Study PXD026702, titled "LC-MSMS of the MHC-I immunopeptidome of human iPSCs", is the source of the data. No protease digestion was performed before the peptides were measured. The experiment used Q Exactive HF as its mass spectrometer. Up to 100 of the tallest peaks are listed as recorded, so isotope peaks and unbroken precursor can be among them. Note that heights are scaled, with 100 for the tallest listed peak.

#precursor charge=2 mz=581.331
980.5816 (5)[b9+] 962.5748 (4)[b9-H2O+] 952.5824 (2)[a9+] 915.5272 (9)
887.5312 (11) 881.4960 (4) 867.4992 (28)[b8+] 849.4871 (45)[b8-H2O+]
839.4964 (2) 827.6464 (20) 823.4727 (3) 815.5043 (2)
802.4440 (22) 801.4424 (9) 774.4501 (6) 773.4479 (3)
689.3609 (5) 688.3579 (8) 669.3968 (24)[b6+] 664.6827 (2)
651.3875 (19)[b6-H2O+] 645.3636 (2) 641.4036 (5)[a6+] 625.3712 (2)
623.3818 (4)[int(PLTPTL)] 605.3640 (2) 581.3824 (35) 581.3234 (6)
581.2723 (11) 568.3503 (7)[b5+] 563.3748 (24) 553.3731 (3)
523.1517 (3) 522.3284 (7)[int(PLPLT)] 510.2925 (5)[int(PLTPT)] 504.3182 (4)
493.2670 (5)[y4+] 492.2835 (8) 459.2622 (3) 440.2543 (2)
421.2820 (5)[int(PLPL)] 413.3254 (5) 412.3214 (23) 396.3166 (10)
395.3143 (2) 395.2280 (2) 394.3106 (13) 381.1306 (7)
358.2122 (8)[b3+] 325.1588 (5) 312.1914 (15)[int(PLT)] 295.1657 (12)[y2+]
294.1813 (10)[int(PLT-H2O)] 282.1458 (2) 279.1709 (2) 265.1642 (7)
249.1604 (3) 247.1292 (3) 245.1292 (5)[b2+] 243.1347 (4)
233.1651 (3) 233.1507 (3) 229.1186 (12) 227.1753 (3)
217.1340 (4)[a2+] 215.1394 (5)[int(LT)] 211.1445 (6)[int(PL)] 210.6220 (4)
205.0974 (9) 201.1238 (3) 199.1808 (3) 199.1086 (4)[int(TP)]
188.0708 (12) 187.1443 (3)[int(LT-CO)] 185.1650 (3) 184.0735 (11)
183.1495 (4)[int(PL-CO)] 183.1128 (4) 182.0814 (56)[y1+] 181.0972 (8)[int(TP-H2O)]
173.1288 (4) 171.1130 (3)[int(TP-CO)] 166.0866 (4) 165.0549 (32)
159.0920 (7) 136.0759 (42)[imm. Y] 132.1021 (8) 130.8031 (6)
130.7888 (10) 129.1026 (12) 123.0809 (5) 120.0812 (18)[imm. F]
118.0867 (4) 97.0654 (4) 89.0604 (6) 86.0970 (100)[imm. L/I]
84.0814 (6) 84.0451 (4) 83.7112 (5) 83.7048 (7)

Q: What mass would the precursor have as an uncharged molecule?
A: Evaluating 2 × (m/z − 1.00728) gives 1160.647 Da.

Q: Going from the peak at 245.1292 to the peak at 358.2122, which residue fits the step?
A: Observed 113.0830, residue mass 113.0841, matched to leucine or isoleucine (L/I).

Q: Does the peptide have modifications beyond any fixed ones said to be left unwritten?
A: No.

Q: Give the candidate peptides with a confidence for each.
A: FPLPLTPTLY
Certainty: confident, 99%
Other contenders: n/a

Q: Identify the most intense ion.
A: m/z 86.0970 is due to imm. L/I, that is, the immonium ion of leucine or isoleucine.

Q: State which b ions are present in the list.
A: b2, b3, b5, b6, b8 and b9.

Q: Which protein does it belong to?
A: UDP-N-acetylglucosamine transferase subunit ALG13 (ALG13, Q9NP73), residues 193 to 202.